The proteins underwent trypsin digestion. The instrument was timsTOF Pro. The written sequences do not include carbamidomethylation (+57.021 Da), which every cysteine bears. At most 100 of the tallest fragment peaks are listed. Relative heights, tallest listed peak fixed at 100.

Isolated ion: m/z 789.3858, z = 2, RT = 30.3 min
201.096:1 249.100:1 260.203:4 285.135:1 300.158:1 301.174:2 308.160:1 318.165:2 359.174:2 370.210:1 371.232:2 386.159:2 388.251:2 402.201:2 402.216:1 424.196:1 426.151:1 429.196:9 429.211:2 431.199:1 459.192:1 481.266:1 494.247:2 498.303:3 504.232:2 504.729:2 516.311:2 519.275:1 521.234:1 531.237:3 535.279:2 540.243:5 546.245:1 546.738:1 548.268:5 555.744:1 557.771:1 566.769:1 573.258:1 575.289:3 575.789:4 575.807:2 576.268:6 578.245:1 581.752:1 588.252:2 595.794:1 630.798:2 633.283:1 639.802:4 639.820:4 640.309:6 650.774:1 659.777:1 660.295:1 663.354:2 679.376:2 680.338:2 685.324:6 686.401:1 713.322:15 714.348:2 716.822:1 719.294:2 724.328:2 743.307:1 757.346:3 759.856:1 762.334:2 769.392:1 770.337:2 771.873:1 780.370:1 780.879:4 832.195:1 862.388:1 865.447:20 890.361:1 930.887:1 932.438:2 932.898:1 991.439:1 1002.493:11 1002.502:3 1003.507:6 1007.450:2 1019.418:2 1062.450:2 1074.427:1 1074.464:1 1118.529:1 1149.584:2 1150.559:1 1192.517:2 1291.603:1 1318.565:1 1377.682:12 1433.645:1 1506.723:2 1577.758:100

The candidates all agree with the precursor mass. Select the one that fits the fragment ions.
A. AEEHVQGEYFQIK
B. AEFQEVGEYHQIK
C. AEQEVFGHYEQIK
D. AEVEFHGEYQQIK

Candidate D, AEVEFHGEYQQIK. Matched b and y ion counts: 5 for A, 5 for B, 6 for C and 18 for D.

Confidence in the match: 99%
Assigned peaks: parent+ at 1577.758, y7+ at 865.447, b6+ at 713.322, y11+ at 1377.682, b4+ at 429.196, a6+ at 685.324, b5+ at 576.268, a5+ at 548.268, parent-NH3++ at 780.879, y10++ at 639.802, y8+ at 1002.502, y9++ at 575.289, y4-H2O+ at 498.303, y12+ at 1506.723, b7+ at 770.337, y3-NH3+ at 371.232, y10-H2O++ at 630.798, y3+ at 388.251, y11-H2O++ at 680.338, b9+ at 1062.450, y5+ at 679.376, y4+ at 516.311, y9+ at 1149.584, b11++ at 659.777, b11-H2O++ at 650.774, internal QQI at 370.210, y9-NH3++ at 566.769, b11+ at 1318.565, parent-H2O++ at 780.370, b3+ at 300.158